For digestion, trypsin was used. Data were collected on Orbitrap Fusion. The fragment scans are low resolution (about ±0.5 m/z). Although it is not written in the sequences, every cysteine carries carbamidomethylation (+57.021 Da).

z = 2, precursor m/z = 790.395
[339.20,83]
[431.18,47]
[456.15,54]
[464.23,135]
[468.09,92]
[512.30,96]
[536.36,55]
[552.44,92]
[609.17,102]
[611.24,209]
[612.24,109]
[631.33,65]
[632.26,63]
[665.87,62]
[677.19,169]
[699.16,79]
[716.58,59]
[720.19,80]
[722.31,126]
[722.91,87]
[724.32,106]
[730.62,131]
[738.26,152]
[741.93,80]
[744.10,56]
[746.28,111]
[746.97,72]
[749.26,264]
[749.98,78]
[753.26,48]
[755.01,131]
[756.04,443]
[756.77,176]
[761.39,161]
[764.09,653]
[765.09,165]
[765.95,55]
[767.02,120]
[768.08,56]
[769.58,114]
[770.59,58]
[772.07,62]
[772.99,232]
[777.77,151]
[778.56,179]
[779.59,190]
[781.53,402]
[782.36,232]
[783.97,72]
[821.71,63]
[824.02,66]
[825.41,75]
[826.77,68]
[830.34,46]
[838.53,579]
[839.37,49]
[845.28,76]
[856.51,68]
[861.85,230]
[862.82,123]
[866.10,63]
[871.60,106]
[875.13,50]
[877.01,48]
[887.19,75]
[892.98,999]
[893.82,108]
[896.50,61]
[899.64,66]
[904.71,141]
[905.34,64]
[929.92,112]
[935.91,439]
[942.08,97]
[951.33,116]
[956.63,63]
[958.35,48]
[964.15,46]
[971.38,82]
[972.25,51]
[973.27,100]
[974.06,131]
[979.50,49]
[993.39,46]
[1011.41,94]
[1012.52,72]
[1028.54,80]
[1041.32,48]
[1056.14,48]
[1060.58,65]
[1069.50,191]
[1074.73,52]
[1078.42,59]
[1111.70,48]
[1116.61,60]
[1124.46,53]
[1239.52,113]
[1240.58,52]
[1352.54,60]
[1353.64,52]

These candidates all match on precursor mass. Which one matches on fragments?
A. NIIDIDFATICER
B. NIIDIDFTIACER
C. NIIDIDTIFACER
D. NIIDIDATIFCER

The answer is D, NIIDIDATIFCER. Ion matches (b and y): 10 for A, 10 for B, 9 for C and 14 for D.

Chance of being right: 99%
Marked peaks:
y3	464.23
y4	611.24
y5	724.32
y6	825.41
y7	896.50
y8	1011.41
y9	1124.46
y10	1239.52
y11	1352.54
b4	456.15
b8	856.51
b10	1116.61
y8-H2O	993.39
b5-NH3	552.44
b7-NH3	738.26
b8-H2O	838.53
precursor-H2O²⁺	781.53
y4 13C	612.24
y8 13C	1012.52
y10 13C	1240.58
y11 13C	1353.64